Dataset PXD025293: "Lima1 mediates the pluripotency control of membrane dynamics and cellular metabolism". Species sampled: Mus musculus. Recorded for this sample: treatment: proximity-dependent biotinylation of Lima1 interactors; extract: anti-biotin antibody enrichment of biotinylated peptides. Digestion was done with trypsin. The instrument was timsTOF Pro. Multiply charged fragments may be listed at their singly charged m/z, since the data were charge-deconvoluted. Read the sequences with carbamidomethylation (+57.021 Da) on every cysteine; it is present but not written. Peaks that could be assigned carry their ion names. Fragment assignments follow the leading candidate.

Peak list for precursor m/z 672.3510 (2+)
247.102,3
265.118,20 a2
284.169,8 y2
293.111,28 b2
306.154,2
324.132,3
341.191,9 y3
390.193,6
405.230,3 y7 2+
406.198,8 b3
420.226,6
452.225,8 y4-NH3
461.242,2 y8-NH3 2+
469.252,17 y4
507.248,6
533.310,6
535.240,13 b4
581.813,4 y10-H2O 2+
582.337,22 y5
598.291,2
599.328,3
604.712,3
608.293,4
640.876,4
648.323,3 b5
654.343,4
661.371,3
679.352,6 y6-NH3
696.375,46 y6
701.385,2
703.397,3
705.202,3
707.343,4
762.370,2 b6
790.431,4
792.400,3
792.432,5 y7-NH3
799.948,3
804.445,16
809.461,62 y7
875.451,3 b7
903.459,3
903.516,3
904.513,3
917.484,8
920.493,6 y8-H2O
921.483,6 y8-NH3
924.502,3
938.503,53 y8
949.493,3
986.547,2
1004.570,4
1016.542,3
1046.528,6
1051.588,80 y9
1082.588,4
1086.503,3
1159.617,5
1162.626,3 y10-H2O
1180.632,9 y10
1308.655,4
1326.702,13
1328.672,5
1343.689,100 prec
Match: YELELNIQGHK
Estimated confidence: 99%
Monoisotopic mass: 1342.6881 Da
Mass error: -0.5 ppm
Intensity explained: 76%
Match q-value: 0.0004
Protein: Ubiquitin carboxyl-terminal hydrolase 48 (Usp48, Q3V0C5)
Position in protein: 237-247
Organism: Mus musculus
Neutral mass: 1342.687 Da
Order not fixed by the main ion series: H10-K11